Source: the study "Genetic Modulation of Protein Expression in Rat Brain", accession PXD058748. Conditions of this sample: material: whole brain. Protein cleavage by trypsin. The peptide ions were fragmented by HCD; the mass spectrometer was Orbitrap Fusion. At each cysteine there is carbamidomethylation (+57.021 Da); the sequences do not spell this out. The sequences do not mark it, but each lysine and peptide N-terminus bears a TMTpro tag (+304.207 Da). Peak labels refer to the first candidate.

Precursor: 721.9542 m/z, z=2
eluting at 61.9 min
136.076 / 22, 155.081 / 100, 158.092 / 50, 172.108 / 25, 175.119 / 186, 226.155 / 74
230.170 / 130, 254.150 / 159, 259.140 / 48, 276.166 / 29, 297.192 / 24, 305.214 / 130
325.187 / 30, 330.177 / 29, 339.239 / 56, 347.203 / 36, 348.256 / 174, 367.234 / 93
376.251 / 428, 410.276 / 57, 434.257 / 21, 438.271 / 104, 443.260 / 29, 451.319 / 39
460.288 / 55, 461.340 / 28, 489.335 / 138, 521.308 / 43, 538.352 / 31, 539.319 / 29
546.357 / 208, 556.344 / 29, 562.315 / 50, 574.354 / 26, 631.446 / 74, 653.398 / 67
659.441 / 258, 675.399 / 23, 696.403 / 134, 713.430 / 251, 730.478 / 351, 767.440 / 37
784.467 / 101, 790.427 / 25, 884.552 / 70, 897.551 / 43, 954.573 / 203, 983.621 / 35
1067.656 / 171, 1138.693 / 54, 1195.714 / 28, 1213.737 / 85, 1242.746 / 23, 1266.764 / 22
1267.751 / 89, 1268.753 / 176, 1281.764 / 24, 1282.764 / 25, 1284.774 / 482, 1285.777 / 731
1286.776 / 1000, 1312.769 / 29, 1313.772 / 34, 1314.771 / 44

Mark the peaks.
internal-PG at 155.08; y(1)-NH3 at 158.09; y(1) at 175.12; internal-PGV at 254.15; y(2)-NH3 at 259.14; y(2) at 276.17; whole tag at 305.21; internal-APGV at 325.19; y(3)-NH3 at 330.18; y(3) at 347.20; a(1) at 348.26; internal-PGVL at 367.23; b(1) at 376.25; internal-PGVLA at 438.27; y(4)-NH3 at 443.26; y(4) at 460.29; a(2) at 461.34; b(2) at 489.34; internal-PGVLAT at 539.32; b(3) at 546.36; a(4) at 631.45; b(4) at 659.44; y(7)-NH3 at 696.40; y(7) at 713.43; b(5) at 730.48; y(8)-NH3 at 767.44; y(8) at 784.47; b(7) at 884.55; y(9) at 897.55; y(10) at 954.57; b(8) at 983.62; y(11) at 1067.66

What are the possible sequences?
ALGLAPGVLATR
Confidence: near certain
Close rivals: none

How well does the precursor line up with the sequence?
Since the calculated m/z is 721.9543, the error works out to -0.2 ppm.

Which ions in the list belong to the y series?
y1, y2, y3, y4, y7, y8, y9, y10 and y11.

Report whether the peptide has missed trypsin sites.
None.